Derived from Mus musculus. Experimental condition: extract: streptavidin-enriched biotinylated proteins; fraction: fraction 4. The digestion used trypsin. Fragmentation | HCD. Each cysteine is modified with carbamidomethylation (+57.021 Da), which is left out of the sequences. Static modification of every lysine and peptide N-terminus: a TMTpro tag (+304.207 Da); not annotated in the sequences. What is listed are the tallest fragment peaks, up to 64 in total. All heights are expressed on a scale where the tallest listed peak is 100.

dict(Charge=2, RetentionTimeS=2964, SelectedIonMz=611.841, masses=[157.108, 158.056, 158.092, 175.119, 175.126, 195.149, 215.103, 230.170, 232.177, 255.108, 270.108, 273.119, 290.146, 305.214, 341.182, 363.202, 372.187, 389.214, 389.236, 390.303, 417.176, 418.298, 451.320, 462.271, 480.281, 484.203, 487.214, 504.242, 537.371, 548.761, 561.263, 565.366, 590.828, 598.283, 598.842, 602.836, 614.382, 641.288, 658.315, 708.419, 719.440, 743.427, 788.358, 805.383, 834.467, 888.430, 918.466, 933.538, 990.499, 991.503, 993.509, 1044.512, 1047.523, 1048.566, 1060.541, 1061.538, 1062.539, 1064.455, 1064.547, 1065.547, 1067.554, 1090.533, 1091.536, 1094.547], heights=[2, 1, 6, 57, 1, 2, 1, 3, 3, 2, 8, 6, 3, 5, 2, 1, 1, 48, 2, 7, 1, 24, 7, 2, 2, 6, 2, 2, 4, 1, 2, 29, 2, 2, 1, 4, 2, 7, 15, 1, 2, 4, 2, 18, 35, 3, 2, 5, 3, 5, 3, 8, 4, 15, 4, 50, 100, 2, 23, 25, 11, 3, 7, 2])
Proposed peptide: LFPGDVDR (very strong, 99%)
PTMs: only the fixed ones | Formula: C49[13C]7H88N12[15N]2O16 | Monoisotopic mass: 1221.6678 Da | Share of listed intensity explained: 51% | Cleavages seen: 7 of 7 | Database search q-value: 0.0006 | Protein match: Glycogen phosphorylase, brain form (Pygb, Q8CI94) | Location: 418-425 | Taxon: Mus musculus | Measured neutral mass: 1221.667 Da | Peptide ends: one end was not made by the enzyme | Order taken from the database: none
Marked peaks: y1 = 175.119; y2 = 290.146; y3 = 389.214; y4 = 504.242; y5 = 561.263; y6 = 658.315; y7 = 805.383; b1 = 418.298; b2 = 565.366; b4 = 719.440; b5 = 834.467; b6 = 933.538; b7 = 1048.566; y1-H2O = 157.108; y1-NH3 = 158.092; y2-NH3 = 273.119; y3-NH3 = 372.187; y4-NH3 = 487.214; y6-NH3 = 641.288; y7-NH3 = 788.358; a1 = 390.303; a2 = 537.371; prec-H2O^2 = 602.836; internal-DV = 215.103; internal-PGD = 270.108; internal-FPGD = 417.176; internal-PGDVD = 484.203; tag ion = 305.214